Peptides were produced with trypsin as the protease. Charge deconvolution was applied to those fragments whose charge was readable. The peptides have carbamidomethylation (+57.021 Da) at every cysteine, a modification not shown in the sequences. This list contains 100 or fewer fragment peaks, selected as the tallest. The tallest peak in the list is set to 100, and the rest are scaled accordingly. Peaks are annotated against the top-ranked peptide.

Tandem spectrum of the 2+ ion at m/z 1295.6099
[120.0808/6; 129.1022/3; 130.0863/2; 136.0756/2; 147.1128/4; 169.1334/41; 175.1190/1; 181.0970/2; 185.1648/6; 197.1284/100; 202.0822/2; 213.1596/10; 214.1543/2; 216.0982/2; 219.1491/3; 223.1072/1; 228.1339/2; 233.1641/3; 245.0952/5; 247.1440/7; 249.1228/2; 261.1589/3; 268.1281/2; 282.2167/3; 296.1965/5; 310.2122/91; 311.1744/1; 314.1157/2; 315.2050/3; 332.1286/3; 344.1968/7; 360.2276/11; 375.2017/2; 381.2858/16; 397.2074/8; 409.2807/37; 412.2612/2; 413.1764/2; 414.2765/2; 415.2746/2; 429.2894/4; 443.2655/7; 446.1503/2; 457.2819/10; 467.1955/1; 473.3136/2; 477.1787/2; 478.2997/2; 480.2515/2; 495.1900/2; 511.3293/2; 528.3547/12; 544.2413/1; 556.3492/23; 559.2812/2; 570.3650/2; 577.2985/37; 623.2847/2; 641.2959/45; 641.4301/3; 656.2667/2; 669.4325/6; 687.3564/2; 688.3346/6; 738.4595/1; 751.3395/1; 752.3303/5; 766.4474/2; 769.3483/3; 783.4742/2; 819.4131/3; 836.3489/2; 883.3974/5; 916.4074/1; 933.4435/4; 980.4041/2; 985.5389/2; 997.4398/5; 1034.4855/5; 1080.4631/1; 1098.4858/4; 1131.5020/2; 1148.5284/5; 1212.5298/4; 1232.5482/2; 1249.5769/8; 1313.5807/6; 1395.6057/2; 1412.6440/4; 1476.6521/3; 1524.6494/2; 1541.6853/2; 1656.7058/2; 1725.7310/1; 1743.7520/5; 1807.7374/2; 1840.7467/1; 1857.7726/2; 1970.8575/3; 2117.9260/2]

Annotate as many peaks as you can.
120.0808 = immonium F, 129.1022 = y1-H2O, 130.0863 = y1-NH3, 136.0756 = immonium Y, 147.1128 = y1, 169.1334 = a2, 185.1648 = int. VI-CO, 197.1284 = b2, 202.0822 = int. NS, 213.1596 = int. VI, 216.0982 = int. TN, 219.1491 = int. VF-CO, 228.1339 = int. LN, 233.1641 = int. FL-CO, 245.0952 = int. PM[Oxidation], 247.1440 = int. VF, 261.1589 = int. FL, 282.2167 = a3, 310.2122 = b3, 314.1157 = int. PM[Oxidation]S-H2O, 332.1286 = int. PM[Oxidation]S, 360.2276 = int. IVF, 375.2017 = int. FLN, 381.2858 = a4, 397.2074 = y3, 409.2807 = b4, 446.1503 = int. NSDE, 473.3136 = int. IVFL, 495.1900 = int. PM[Oxidation]SY, 528.3547 = a5, 544.2413 = y4, 556.3492 = b5, 577.2985 = y5-CH4SO, 623.2847 = y5-H2O, 641.2959 = y5, 669.4325 = b6, 751.3395 = y6-H2O, 752.3303 = y6-NH3, 766.4474 = b7-NH3, 769.3483 = y6, 783.4742 = b7, 883.3974 = y7, 933.4435 = y8-CH4SO, 980.4041 = y8-NH3, 985.5389 = b9, 997.4398 = y8, 1034.4855 = y9-CH4SO, 1098.4858 = y9, 1148.5284 = y10-CH4SO, 1212.5298 = y10, 1249.5769 = y11-CH4SO, 1313.5807 = y11, 1412.6440 = y12-CH4SO, 1476.6521 = y12, 1541.6853 = y13-CH4SO, 1656.7058 = y14-CH4SO, 1743.7520 = y15-CH4SO, 1807.7374 = y15, 2117.9260 = y18-CH4SO

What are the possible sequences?
PVIVFLNSDEYTNTNNQPM[Oxidation]SYK (almost certain)

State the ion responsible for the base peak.
What appears at m/z 197.1284 is b2, namely the first 2 residues (PV), charge 1+.

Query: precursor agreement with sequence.
Expected m/z 1295.6101; deviation -0.2 ppm.

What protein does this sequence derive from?
Carboxylesterase 6-like protein (A0A5Q0TZ08, Spodoptera frugiperda), residues 106 to 127; it is shared, with other genes numbering 2.